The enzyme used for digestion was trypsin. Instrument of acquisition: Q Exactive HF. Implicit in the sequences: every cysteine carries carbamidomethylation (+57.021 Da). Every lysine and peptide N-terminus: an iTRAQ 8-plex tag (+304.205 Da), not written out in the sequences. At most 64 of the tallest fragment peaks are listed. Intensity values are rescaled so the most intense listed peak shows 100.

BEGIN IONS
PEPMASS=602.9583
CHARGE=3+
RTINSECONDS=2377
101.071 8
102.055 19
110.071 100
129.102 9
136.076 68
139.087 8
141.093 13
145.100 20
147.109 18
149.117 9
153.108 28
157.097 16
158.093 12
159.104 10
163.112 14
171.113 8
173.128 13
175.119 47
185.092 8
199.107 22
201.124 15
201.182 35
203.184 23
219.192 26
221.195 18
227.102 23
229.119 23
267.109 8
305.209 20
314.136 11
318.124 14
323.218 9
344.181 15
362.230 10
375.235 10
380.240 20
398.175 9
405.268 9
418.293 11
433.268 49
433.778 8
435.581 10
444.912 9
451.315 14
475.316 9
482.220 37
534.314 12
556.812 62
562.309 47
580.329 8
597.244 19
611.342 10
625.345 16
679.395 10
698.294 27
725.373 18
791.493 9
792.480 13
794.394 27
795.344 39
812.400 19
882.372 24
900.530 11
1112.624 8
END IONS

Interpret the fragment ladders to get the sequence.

Neutral mass 1805.853 Da (precursor m/z 602.9583, 3+).

y series (read from the C-terminus; start 19.018, water plus a proton):
y1 175.119: +156.101 = R
y3 482.220: +307.101 = a gap that may be C(+57.02) + F (this step gives no order)
y4 597.244: +115.024 = D
y5 698.294: +101.050 = T
y6 795.344: +97.050 = P
y7 882.372: +87.028 = S
Mass difference, last y ion to MH+: 924.49 = a gap (residues unknown)

Take a proton (1.007) as the start and read the b series from the N-terminus:
b1 433.268: +432.261 = Q with the terminal +304.21
b2 562.309: +129.041 = E
b3 725.373: +163.064 = Y
b4 812.400: +87.027 = S

Across the two ladders, b 812.400 to the complement of y 882.372: 113.10 = L/I

From these steps alone: QEYSLSPTD<gap 307.101>R. L is written for L/I.

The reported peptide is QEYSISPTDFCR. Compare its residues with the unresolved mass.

307.101: FC[+57.0215], 307.099 by calculation
Its calculated mass is 1805.856 Da, and the precursor gives 1805.853.

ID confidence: very strong, 99%
Marked peaks: y1+ 175.119, y3+ 482.220, y4+ 597.244, y5+ 698.294, y6+ 795.344, y6++ 398.175, y7+ 882.372, b1+ 433.268, b2+ 562.309, b3+ 725.373, b4+ 812.400, y1-NH3+ 158.093, y2-NH3+ 318.124, b4-H2O+ 794.394, a2+ 534.314, PTD internal 314.136, imm(Q) 101.071, imm(E) 102.055, imm(Y) 136.076, tag ion 305.209